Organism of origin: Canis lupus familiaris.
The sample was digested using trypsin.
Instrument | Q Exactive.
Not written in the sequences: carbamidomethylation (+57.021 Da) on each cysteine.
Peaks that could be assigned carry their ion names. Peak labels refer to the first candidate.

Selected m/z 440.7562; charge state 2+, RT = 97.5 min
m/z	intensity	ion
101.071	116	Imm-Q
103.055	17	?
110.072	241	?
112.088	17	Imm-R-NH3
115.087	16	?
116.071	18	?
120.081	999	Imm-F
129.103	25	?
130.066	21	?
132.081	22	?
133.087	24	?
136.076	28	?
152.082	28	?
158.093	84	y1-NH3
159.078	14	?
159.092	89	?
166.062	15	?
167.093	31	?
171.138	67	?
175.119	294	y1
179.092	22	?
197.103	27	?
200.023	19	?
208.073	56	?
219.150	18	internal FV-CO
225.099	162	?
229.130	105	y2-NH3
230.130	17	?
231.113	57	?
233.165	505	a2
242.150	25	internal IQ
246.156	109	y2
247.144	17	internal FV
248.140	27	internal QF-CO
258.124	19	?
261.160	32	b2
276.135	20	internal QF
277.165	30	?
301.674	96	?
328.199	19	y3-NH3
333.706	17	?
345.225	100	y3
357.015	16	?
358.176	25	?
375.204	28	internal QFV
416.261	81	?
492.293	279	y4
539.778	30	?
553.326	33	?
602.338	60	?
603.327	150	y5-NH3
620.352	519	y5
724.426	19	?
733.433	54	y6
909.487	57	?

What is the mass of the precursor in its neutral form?
By the relation M = (m/z − 1.00728) × 2, M is 879.498 Da.

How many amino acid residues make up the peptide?
7 amino acid residues.

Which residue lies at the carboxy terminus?
Arginine (R).

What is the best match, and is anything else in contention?
FIQFVAR
Reliability: 0.99

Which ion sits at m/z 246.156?
What appears at m/z 246.156 is y2, namely the last 2 residues (AR), charge 1+.

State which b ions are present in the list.
b2.

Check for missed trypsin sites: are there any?
There are none.